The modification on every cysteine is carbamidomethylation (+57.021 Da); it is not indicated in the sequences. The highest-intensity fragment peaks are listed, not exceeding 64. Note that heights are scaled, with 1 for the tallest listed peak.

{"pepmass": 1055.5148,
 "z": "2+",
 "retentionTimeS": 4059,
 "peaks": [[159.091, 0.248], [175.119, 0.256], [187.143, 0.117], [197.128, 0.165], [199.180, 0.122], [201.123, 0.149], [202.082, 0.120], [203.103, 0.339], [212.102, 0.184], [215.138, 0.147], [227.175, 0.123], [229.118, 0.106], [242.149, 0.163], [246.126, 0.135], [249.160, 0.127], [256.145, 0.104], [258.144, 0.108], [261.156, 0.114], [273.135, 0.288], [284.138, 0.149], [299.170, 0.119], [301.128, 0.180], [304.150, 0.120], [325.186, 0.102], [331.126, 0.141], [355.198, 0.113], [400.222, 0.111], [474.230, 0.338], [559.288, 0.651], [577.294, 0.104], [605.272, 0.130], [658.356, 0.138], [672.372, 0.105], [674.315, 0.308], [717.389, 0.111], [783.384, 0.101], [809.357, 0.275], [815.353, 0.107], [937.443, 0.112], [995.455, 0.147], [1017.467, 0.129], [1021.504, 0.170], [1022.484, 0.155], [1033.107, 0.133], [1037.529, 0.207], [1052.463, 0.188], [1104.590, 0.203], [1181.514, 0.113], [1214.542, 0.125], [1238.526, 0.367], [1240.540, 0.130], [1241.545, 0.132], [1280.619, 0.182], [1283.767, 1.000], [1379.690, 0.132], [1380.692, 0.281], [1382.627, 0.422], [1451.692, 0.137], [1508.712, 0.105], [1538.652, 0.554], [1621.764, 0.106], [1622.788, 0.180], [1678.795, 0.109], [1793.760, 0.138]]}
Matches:
1. SNELGDVGVHCVLQGLQTPS (0.65)
Identified fragments: 202.08 b2 | 203.10 y2 | 304.15 y3 | 331.13 b3 | 1508.71 b14

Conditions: Species sampled: Homo sapiens. Conditions of this sample: material: saliva. The peptides come from proteins digested with trypsin. Recorded with HCD fragmentation (instrument: Q Exactive).